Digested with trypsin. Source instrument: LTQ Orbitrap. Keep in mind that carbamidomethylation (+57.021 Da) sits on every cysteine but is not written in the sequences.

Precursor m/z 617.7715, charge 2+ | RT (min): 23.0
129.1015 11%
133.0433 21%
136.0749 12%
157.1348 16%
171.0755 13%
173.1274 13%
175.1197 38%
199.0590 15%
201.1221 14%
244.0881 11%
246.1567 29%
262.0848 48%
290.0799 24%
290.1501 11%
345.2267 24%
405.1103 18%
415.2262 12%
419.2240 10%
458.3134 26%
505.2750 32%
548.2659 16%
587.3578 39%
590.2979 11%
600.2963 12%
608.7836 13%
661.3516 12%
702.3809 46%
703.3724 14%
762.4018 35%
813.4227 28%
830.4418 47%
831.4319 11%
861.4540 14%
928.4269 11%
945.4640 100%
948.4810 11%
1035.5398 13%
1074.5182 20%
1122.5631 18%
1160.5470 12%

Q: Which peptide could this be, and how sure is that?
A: CEDQDELVAR
Confidence: 99%

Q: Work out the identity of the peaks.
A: {"945.4640": "y8", "262.0848": "a2", "830.4418": "y7", "702.3809": "y6", "587.3578": "y5", "175.1197": "y1", "246.1567": "y2", "813.4227": "y7-NH3", "458.3134": "y4", "345.2267": "y3", "290.0799": "b2", "133.0433": "a1", "1074.5182": "y9", "405.1103": "b3", "928.4269": "y8-NH3"}

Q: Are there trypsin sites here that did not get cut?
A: None present.